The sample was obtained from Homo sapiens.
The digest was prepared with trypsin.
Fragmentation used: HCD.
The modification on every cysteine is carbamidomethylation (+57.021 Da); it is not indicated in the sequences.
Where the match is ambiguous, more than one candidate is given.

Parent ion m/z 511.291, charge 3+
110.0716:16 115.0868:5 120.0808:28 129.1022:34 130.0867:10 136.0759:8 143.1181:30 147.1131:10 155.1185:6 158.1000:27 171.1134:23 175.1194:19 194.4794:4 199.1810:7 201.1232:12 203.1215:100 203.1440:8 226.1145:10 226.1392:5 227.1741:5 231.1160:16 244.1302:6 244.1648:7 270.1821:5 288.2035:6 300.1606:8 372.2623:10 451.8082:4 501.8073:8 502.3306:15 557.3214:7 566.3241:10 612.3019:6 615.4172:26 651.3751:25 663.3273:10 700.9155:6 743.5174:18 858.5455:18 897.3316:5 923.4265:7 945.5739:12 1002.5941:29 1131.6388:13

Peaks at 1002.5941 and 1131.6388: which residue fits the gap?
The interval measures 129.0447 and matches glutamate (E), residue mass 129.0426.

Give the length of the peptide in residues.
Length: 14 residues.

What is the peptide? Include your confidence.
* MVGLEGSDKLTILR - 99%

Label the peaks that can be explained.
* 143.1181 = GL-CO internal
* 171.1134 = GL internal
* 175.1194 = y1
* 199.1810 = IL-CO internal
* 203.1215 = a2
* 227.1741 = IL internal
* 231.1160 = b2
* 244.1302 = DK internal
* 270.1821 = VGL internal
* 288.2035 = y2
* 372.2623 = y6++
* 501.8073 = y9++
* 502.3306 = y4
* 557.3214 = y10-H2O++
* 566.3241 = y10++
* 615.4172 = y5
* 651.3751 = y12++
* 700.9155 = y13++
* 743.5174 = y6
* 858.5455 = y7
* 945.5739 = y8
* 1002.5941 = y9
* 1131.6388 = y10

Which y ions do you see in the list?
y1, y2, y4, y5, y6, y7, y8, y9, y10, y12 and y13.